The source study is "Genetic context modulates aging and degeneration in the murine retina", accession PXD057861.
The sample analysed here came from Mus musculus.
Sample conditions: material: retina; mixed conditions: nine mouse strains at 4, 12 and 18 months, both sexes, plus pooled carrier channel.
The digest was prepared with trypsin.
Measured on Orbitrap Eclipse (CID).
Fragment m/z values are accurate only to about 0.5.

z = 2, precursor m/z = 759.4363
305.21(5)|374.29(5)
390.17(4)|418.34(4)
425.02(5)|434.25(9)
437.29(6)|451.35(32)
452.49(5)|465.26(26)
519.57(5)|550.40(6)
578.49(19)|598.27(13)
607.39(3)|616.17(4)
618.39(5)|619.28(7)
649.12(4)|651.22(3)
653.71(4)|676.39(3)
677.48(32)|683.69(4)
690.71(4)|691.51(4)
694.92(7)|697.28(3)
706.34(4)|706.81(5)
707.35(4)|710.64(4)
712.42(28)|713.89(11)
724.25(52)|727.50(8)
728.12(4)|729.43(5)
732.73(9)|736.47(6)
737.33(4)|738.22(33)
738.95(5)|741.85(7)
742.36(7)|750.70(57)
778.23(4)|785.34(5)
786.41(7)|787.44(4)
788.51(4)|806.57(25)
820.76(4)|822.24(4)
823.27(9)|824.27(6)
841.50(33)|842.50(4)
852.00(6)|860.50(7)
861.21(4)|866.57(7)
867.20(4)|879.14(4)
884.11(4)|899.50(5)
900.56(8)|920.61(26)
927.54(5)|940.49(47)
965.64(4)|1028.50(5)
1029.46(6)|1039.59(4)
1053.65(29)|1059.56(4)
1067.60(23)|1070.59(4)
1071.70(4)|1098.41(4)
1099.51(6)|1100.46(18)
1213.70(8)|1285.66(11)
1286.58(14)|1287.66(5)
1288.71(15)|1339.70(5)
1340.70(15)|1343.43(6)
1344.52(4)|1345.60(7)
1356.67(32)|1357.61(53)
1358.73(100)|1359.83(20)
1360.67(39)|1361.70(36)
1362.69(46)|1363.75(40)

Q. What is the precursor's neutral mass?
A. Take the m/z, subtract 1.00728, multiply what remains by 2, and you get 1516.858 Da.

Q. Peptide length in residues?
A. The peptide is 7 residues long.

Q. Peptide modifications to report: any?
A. Modified: yes (a TMTpro tag on the N-terminus, carbamidomethylation on C1 and a TMTpro tag on K7).

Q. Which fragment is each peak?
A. y(1) +K[TMTpro] = 451.35, y(2) +F = 598.27, y(3) +N = 712.42, y(4) +E = 841.50, y(5) +V = 940.49, y(6) +I = 1053.65, b(1) +[TMTpro]-C[Carbamidomethyl] = 465.26, b(2) +I = 578.49, b(3) +V = 677.48, b(4) +E = 806.57, b(5) +N = 920.61, b(6) +F = 1067.60, y(1)-NH3 = 434.25, a(1) = 437.29, a(2) = 550.40, a(6) = 1039.59, parent-H2O^2 = 750.70, y(1) M+1 = 452.49, y(4) M+1 = 842.50

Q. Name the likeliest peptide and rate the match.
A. [TMTpro]-C[Carbamidomethyl]IVENFK[TMTpro]
Confidence: 99%